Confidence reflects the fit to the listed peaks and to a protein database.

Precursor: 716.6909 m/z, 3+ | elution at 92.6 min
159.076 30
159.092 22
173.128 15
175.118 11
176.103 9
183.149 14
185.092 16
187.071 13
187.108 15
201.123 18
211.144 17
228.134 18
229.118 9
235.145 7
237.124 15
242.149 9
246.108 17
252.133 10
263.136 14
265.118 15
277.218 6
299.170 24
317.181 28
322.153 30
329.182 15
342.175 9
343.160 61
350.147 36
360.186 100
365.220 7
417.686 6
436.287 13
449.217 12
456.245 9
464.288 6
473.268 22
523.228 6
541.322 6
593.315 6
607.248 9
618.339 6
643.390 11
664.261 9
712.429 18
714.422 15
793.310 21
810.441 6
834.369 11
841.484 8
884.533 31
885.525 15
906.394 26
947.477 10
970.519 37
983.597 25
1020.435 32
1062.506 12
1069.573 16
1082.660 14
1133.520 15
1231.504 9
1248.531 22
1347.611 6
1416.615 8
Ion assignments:
| m/z | ion |
|---|---|
| 176.103 | y1 +R[+0.9840] |
| 263.136 | y2 +S |
| 360.186 | y3 +P |
| 473.268 | y4 +L |
| 714.422 | y6 +LQ |
| 187.071 | b2 +DA |
| 664.261 | b6 |
| 793.310 | b7 +E |
| 906.394 | b8 +L |
| 1020.435 | b9 +N |
| 1133.520 | b10 +L |
| 1248.531 | b11 +D |
| 1347.611 | b12 +V |
| 246.108 | y2-NH3 |
| 342.175 | y3-H2O |
| 343.160 | y3-NH3 |
| 456.245 | y4-NH3 |
| 228.134 | y4-H2O^2 |
| 1231.504 | b11-NH3 |
| 1416.615 | b13-H2O |
| 159.076 | a2 |
| 173.128 | internal SL-CO |
| 183.149 | internal LP-CO |
| 185.092 | internal PS |
| 187.108 | internal VS |
| 201.123 | internal SL |
| 211.144 | internal LP |
| 229.118 | internal LD |
| 242.149 | internal LQ |
| 329.182 | internal SLQ |
| 350.147 | internal PDH |
| 607.248 | internal PDHQE |
Putative IDs:
* DAPDHQELNLDVSLQLPSR[+0.9840] (highly likely)
Elemental formula: C91H146N26O34
Monoisotopic mass: 2147.0495 Da
Precursor mass error: +0.6 ppm
Matched intensity: 59%
Observed mass: 2147.051 Da
Stretches of unproven order: D1-A2, P3-Q6, L14-Q15

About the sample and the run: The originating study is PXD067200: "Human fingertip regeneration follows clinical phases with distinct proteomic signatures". This one is from Homo sapiens. The sample: material: wound fluid; clinical group: fingertip amputation wound; treatment: silicone finger cap. The proteins were cleaved with trypsin. Acquisition instrument: Q Exactive HF.